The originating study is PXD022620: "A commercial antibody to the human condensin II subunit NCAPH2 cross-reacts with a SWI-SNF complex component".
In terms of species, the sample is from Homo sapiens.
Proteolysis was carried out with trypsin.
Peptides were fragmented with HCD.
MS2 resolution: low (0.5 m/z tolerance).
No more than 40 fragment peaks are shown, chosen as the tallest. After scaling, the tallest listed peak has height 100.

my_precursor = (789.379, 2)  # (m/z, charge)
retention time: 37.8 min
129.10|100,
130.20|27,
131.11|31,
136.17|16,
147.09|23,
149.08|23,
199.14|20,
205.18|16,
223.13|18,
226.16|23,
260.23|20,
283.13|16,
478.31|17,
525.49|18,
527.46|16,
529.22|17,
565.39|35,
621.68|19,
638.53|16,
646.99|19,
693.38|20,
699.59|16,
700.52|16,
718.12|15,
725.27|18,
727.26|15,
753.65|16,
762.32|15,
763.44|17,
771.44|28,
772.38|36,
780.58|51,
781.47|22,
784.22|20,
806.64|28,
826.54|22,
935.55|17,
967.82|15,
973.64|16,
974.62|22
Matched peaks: 147.09 (y1 +K) | 260.23 (y2 +L) | 478.31 (y4 +SM) | 565.39 (y5 +S) | 693.38 (y6 +K) | 806.64 (y7 +L) | 935.55 (y8 +E) | 525.49 (y9(2+) +N) | 646.99 (y11(2+) +QD) | 199.14 (b2 +[Gln->pyro-Glu]-QS) | 529.22 (b5 +SQD) | 772.38 (b7 +NE) | 129.10 (y1-H2O) | 780.58 (prec-H2O(2+))
Putative peptide: [Gln->pyro-Glu]-QSSQDNELKSSMLK
Match probability: 99%
PTMs: cyclisation to pyroglutamate on the N-terminus | Chemical formula: C64H108N18O26S | Calculated mass: 1576.7403 Da | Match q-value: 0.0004 | Order taken from the database: Q1-S2, Q4-D5, S11-M12